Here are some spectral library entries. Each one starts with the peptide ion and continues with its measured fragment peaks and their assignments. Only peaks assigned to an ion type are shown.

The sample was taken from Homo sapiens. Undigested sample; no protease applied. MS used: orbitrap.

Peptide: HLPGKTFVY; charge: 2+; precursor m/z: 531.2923
110.071,0.654 imm(H)
120.081,0.373 imm(F)
136.076,0.434 imm(Y)
182.081,0.091 y1
186.124,0.083 internal GK
221.129,0.051 internal TF-CO
223.156,1.000 a2
249.124,0.093 internal TF
251.151,0.577 b2
283.177,0.231 internal PGK
348.204,0.070 b3
384.224,0.109 internal PGKT
630.360,0.183 internal PGKTFV
811.435,0.115 y7
Estimated probability: 0.90

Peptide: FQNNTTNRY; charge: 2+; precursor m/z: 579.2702
120.081,1.000 imm(F)
136.076,0.093 imm(Y)
182.081,0.031 y1
229.093,0.028 internal NN
259.108,0.067 b2-NH3
276.134,0.098 b2
338.182,0.036 y2
435.199,0.026 y3-NH3
452.225,0.076 y3
553.273,0.110 y4
654.321,0.125 y5
751.334,0.058 y6-NH3
768.363,0.165 y6
865.380,0.143 y7-NH3
882.406,0.619 y7
992.447,0.081 y8-H2O
993.439,0.221 y8-NH3
1010.465,0.037 y8
Estimated probability: 0.99

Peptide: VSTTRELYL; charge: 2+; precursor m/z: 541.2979
132.102,0.203 y1
136.076,0.908 imm(Y)
159.113,0.202 a2
169.097,0.217 b2-H2O
187.108,0.079 b2
295.166,0.108 y2
646.352,0.086 a6
674.346,0.325 b6
759.436,0.422 a7
787.430,0.258 b7
794.438,0.111 y6
895.489,0.618 y7
922.500,0.202 a8
950.493,0.111 b8
982.520,1.000 y8
Estimated probability: 0.99

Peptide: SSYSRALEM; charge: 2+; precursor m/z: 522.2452
136.076,0.977 imm(Y)
147.076,0.448 a2
150.058,0.989 y1
175.071,0.197 b2
261.091,0.336 y2-H2O
581.269,0.319 b5
624.309,0.137 a6
652.306,0.179 b6
706.355,0.728 y6
737.393,0.439 a7
765.389,0.214 b7
866.436,0.368 a8
869.418,1.000 y7
894.430,0.283 b8
Estimated probability: 0.99

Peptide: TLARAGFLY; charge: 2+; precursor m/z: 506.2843
120.081,0.134 imm(F)
136.076,1.000 imm(Y)
182.081,0.266 y1
187.144,0.263 a2
215.139,0.039 b2
295.165,0.031 y2
570.336,0.094 b6
689.409,0.484 a7
717.404,0.500 b7
797.429,0.372 y7
802.493,0.446 a8
830.486,0.107 b8
910.513,0.039 y8
Estimated probability: 0.99